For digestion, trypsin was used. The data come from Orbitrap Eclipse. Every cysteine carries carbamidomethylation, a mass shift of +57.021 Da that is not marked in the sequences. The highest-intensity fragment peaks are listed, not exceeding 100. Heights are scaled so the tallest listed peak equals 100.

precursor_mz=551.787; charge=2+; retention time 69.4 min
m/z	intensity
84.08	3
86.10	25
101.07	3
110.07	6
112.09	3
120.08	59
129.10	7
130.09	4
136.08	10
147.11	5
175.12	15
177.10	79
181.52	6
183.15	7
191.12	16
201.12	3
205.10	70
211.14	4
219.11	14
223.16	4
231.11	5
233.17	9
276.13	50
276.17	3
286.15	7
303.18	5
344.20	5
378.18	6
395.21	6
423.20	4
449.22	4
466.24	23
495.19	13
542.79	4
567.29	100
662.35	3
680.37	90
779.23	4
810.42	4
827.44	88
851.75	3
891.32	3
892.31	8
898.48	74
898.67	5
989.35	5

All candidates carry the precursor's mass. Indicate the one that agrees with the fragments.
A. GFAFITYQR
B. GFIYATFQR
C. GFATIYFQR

Result: A, GFAFITYQR. b and y ions that find a matching peak: 10 for A, 4 for B and 6 for C.

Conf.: very strong, 99%
Interpreted peaks: 86.10 = imm L/I, 101.07 = imm Q, 112.09 = imm R-NH3, 120.08 = imm F, 136.08 = imm Y, 175.12 = y1, 177.10 = a2, 191.12 = FA-CO internal, 205.10 = b2, 219.11 = FA internal, 276.13 = b3, 286.15 = y2-NH3, 303.18 = y2, 395.21 = a4, 423.20 = b4, 449.22 = y3-NH3, 466.24 = y3, 542.79 = parent-H2O++, 567.29 = y4, 680.37 = y5, 810.42 = y6-NH3, 827.44 = y6, 898.48 = y7